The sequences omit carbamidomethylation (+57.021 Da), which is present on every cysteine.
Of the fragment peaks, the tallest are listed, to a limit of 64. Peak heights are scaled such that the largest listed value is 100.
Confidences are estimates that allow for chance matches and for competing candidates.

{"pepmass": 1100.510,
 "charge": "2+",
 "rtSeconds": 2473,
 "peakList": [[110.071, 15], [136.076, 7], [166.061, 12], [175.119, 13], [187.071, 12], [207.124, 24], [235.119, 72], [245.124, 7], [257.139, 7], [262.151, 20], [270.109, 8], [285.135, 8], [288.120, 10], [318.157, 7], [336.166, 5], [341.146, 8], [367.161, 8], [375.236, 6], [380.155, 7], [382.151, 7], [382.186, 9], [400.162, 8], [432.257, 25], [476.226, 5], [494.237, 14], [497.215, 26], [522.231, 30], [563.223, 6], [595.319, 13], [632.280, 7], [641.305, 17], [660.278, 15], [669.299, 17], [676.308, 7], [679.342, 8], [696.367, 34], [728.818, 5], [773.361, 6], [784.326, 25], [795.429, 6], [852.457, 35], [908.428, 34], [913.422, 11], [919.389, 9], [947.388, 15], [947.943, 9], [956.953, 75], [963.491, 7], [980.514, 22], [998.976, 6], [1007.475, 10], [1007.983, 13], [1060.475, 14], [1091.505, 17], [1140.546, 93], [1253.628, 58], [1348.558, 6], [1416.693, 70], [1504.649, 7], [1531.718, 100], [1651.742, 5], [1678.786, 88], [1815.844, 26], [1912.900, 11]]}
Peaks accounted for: 175.119 (y1 +R); 262.151 (y2 +S); 375.236 (y3 +I); 432.257 (y4 +G); 595.319 (y5 +Y); 696.367 (y6 +T); 795.429 (y7 +V); 852.457 (y8 +G); 980.514 (y9 +Q); 1140.546 (y10 +C); 1253.628 (y11 +I); 1416.693 (y12 +Y); 1531.718 (y13 +D); 1678.786 (y14 +F); 1815.844 (y15 +H); 908.428 (y15++); 1912.900 (y16 +P); 956.953 (y16++); 1007.475 (y17++ +T); 187.071 (b2 +GE); 288.120 (b3 +T); 522.231 (b5 +PH); 669.299 (b6 +F); 784.326 (b7 +D); 947.388 (b8 +Y); 1060.475 (b9 +I); 1348.558 (b11 +CQ); 1504.649 (b13 +GV); 245.124 (y2-NH3); 679.342 (y6-NH3); 963.491 (y9-NH3); 947.943 (y16-H2O++); 270.109 (b3-H2O); 367.161 (b4-H2O); 494.237 (a5); 641.305 (a6); 919.389 (a8); 1091.505 (precursor-H2O++); 207.124 (PH-CO internal); 235.119 (PH internal); 257.139 (HF-CO internal); 285.135 (HF internal); 318.157 (TPH-H2O internal); 336.166 (TPH internal); 382.186 (PHF internal); 400.162 (HFD internal); 497.215 (PHFD internal); 563.223 (HFDY internal); 660.278 (PHFDY internal); 773.361 (PHFDYI internal); 110.071 (imm. H); 136.076 (imm. Y); 1007.983 (y17++ 13C)
First choice: GETPHFDYICQGVTYGISR [confident]
Chemical formula: C97H142N26O31S | Theoretical neutral mass: 2199.0055 Da | Share of listed intensity explained: 94% | Bond coverage: 17 of 18 | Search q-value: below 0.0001 | Protein's organism: Prevotella intermedia

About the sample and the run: Organism(s): Prevotella intermedia ATCC 25611 = DSM 20706. The sample: strain: ATCC 25611. For digestion, trypsin was used. For these measurements the instrument was Orbitrap Fusion Lumos.